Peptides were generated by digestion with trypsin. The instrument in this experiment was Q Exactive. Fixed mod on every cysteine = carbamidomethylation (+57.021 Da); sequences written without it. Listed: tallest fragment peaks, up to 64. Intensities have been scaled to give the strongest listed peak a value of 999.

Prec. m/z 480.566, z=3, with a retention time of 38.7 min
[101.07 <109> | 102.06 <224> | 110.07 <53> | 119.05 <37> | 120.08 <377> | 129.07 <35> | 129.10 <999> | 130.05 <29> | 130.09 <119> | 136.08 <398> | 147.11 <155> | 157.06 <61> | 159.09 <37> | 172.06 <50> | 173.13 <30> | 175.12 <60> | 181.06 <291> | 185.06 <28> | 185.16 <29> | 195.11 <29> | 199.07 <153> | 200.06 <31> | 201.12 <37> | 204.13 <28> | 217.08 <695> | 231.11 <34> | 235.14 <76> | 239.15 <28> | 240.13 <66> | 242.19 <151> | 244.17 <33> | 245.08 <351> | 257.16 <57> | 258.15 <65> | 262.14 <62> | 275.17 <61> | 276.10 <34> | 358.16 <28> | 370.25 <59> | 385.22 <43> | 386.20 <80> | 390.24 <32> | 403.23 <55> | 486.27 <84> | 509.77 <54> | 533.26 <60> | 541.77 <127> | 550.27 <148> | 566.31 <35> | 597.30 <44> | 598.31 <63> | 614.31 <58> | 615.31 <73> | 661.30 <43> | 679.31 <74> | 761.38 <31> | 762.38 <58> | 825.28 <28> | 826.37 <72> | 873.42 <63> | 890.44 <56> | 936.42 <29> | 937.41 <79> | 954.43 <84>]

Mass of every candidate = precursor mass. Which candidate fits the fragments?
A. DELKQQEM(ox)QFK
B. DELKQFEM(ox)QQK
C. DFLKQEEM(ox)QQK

Option B, DELKQFEM(ox)QQK.

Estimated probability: 0.99
Peak assignments: 101.07 [imm(Q)]; 102.06 [imm(E)]; 120.08 [imm(F)]; 129.10 [y1-H2O]; 130.09 [y1-NH3]; 147.11 [y1]; 217.08 [a2]; 242.19 [int(LK)]; 245.08 [b2]; 257.16 [y2-H2O]; 258.15 [y2-NH3]; 275.17 [y2]; 276.10 [int(M(ox)Q)]; 358.16 [b3]; 370.25 [int(LKQ)]; 385.22 [y3-H2O]; 386.20 [y3-NH3]; 403.23 [y3]; 486.27 [y4-CH4SO]; 509.77 [y8-CH4SO++]; 533.26 [y8-NH3++]; 541.77 [y8++]; 550.27 [y4]; 566.31 [y9-CH4SO++]; 598.31 [y9++]; 614.31 [b5]; 615.31 [y5-CH4SO]; 661.30 [y5-H2O]; 679.31 [y5]; 761.38 [b6]; 762.38 [y6-CH4SO]; 826.37 [y6]; 890.44 [y7-CH4SO]; 936.42 [y7-H2O]; 937.41 [y7-NH3]; 954.43 [y7]